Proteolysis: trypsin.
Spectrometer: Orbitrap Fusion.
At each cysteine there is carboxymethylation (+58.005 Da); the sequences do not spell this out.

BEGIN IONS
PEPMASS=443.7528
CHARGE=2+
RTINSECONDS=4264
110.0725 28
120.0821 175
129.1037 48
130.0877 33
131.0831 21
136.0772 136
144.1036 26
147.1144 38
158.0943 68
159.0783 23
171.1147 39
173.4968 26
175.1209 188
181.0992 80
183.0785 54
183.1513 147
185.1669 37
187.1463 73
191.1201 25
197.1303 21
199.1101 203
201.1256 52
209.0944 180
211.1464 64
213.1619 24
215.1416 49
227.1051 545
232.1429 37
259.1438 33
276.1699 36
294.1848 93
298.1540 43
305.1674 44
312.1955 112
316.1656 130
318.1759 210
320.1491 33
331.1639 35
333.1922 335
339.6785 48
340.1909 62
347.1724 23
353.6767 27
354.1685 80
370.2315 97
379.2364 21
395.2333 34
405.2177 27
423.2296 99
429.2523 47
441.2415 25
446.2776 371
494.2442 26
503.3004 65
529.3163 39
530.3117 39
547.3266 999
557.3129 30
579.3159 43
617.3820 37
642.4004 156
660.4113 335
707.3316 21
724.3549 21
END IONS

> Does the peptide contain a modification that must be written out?
Yes (formylation on the N-terminus).

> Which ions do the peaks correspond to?
175.12  y1+ +R
276.17  y2+ +T
333.19  y3+ +G
446.28  y4+ +I
547.33  y5+ +T
660.41  y6+ +L
379.24  y7++ +P
227.11  b2+ +(fo)-TP
340.19  b3+ +L
441.24  b4+ +T
158.09  y1-NH3+
259.14  y2-NH3+
316.17  y3-NH3+
429.25  y4-NH3+
529.32  y5-H2O+
642.40  y6-H2O+
370.23  y7-H2O++
209.09  b2-H2O+
423.23  b4-H2O+
199.11  a2+
312.20  a3+
131.08  int. GT-CO
159.08  int. GT
171.11  int. IG
183.15  int. PL-CO
187.15  int. LT-CO
197.13  int. LT-H2O
211.15  int. PL
215.14  int. LT

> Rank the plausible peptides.
(fo)-TPLTIGTR
How sure: fairly confident
Also possible: none found

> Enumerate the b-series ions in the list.
b2, b3 and b4.

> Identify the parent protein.
Collagen alpha-5(VI) chain (COL6A5, A0A8D1H7U8), residues 1354 to 1361; number of other genes with the same peptide: 12.

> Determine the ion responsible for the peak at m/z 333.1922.
m/z 333.1922 represents y3+, namely the last 3 residues (GTR), charge 1+.